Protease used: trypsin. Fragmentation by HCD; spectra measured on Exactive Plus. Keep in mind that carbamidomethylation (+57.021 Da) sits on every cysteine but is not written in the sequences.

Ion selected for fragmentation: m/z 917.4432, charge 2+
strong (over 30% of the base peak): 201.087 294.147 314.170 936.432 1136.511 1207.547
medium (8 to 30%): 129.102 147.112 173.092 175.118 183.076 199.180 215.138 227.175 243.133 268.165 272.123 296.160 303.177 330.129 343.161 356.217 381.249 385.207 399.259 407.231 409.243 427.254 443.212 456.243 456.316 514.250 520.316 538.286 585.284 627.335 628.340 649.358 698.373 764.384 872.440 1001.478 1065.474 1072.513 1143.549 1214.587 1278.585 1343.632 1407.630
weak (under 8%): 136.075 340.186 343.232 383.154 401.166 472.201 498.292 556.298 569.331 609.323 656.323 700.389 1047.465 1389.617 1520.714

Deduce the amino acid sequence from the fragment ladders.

Precursor record: m/z 917.4432 | charge 2+ | neutral mass 1832.872 Da.

The y ions, taken from the C-terminus, build up from water plus a proton (19.018):
y1 147.112: +128.094 = K
y2 294.147: +147.035 = M(+15.99)
y3 407.231: +113.084 = L/I
y4 520.316: +113.085 = L/I
y5 649.358: +129.042 = E
y6 764.384: +115.026 = D
y8 936.432: +172.048 = tentatively D + G, order unknown
y9 1065.474: +129.042 = E
y10 1136.511: +71.037 = A
y11 1207.547: +71.036 = A
y12 1278.585: +71.038 = A
y13 1407.630: +129.045 = E
y14 1520.714: +113.084 = L/I
MH+ exceeds the last y ion by 313.17, corresponding to an unresolved gap

Start at 1.007 (a proton) and follow the b series from the N-terminus:
b2 201.087: +200.080 = tentatively A + E, order unknown
b3 314.170: +113.083 = L/I
b4 427.254: +113.084 = L/I
b5 556.298: +129.044 = E
b6 627.335: +71.037 = A
b7 698.373: +71.038 = A

What the steps support is [200.080]LLEAAAE[172.048]DELLM(ox)K; they leave the rest open. Any L could be I.

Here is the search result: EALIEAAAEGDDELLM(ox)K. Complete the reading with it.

The gap of 200.080 is EA, calculated 200.080.
The gap of 172.048 is GD, calculated 172.048.
Whole peptide: calculated 1832.871 Da, measured 1832.872.

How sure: near certain
Peak labels:
  129.10 y1-H2O
  147.11 y1
  173.09 a2
  183.08 b2-H2O
  199.18 internal LI-CO
  201.09 b2
  215.14 internal IE-CO
  227.18 internal LI
  243.13 internal IE
  272.12 internal EAA
  294.15 y2
  296.16 b3-H2O
  314.17 b3
  343.16 internal EAAA
  343.23 y3-CH4SO
  356.22 internal LIE
  385.21 internal IEAA
  399.26 a4
  407.23 y3
  409.24 b4-H2O
  427.25 b4
  456.32 y4-CH4SO
  520.32 y4
  538.29 b5-H2O
  556.30 b5
  609.32 b6-H2O
  627.34 b6
  649.36 y5
  698.37 b7
  700.39 y6-CH4SO
  764.38 y6
  872.44 y8-CH4SO
  936.43 y8
  1001.48 y9-CH4SO
  1047.47 y9-H2O
  1065.47 y9
  1072.51 y10-CH4SO
  1136.51 y10
  1143.55 y11-CH4SO
  1207.55 y11
  1214.59 y12-CH4SO
  1278.59 y12
  1343.63 y13-CH4SO
  1389.62 y13-H2O
  1407.63 y13
  1520.71 y14